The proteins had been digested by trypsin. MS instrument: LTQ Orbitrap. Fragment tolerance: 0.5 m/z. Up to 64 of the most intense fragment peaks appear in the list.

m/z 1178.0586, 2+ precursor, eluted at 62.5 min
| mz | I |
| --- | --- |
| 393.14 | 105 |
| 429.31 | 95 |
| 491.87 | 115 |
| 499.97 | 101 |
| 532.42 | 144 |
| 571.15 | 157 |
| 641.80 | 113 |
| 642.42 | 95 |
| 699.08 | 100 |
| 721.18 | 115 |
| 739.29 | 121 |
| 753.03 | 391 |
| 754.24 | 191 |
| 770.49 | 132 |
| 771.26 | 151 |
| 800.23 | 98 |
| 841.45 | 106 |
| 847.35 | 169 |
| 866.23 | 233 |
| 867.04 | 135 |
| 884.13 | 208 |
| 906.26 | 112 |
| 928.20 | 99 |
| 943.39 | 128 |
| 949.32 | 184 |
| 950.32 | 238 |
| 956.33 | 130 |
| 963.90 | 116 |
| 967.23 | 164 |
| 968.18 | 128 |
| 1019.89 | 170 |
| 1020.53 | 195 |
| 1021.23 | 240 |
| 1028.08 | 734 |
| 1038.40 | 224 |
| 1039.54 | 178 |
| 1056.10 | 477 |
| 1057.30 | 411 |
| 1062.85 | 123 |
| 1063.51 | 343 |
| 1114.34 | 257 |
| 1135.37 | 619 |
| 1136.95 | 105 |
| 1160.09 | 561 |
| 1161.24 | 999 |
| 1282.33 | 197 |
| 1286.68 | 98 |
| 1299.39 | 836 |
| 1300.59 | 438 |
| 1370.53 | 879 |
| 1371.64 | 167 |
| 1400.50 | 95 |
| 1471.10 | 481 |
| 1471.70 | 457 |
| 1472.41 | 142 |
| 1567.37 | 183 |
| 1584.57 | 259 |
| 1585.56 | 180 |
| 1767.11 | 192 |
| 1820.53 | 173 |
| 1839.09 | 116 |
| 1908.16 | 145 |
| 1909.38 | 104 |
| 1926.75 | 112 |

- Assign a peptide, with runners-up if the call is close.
  EGNPEEDITADQTNAQAAALYK[Label:13C(6)] - high, 99%

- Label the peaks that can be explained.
  y4 = 499.97, y5 = 571.15, y6 = 642.42, b7-H2O = 753.03, b7 = 771.26, y8 or y16-H2O++ = 841.45, b8-H2O = 866.23, b8 = 884.13, b9-H2O = 967.23, y19++ = 1028.08, y10-H2O or b10-H2O = 1038.40, b10 = 1056.10, b12-NH3 or y12-NH3 = 1282.33, y12 = 1299.39, y12 M+1 = 1300.59, y13 = 1370.53, y13 M+1 = 1371.64, b13 = 1400.50, y14 = 1471.70, b15-H2O = 1567.37, y15 = 1584.57, b19 = 1926.75